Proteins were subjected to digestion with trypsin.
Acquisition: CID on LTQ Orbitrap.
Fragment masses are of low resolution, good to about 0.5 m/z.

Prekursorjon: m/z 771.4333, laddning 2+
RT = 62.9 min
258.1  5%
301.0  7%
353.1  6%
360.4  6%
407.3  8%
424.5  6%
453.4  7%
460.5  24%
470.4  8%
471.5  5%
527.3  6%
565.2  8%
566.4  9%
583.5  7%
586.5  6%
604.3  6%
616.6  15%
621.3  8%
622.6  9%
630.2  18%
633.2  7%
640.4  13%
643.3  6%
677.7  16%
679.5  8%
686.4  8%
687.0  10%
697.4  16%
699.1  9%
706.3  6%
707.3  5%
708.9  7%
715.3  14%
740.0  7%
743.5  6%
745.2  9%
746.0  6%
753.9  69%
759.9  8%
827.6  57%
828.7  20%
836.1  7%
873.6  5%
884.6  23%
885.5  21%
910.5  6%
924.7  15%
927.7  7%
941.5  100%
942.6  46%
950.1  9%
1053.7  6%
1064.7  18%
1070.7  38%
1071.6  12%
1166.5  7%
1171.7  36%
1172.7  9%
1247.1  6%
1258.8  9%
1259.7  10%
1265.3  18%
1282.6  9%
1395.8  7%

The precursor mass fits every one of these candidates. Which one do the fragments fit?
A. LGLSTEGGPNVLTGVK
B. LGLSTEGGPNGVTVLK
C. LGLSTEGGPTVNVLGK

The answer is LGLSTEGGPNGVTVLK, option B. Count of matched b and y ions: 13 for A, 15 for B and 12 for C.

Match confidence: firm
Matched peaks:
  460.5 y4
  616.6 y6
  827.6 y8
  884.6 y9
  941.5 y10
  1070.7 y11
  1171.7 y12
  586.5 y12++
  1258.8 y13
  630.2 y13++
  686.4 y14++
  1282.6 b14
  1395.8 b15
  924.7 y10-NH3
  1053.7 y11-NH3
  677.7 y14-H2O++
  353.1 b4-H2O
  583.5 b6-H2O
  640.4 b7-H2O
  697.4 b8-H2O
  1064.7 b12-H2O
  715.3 b8 or y15++
  828.7 y8 isotope
  942.6 y10 isotope
  1071.6 y11 isotope
  1172.7 y12 isotope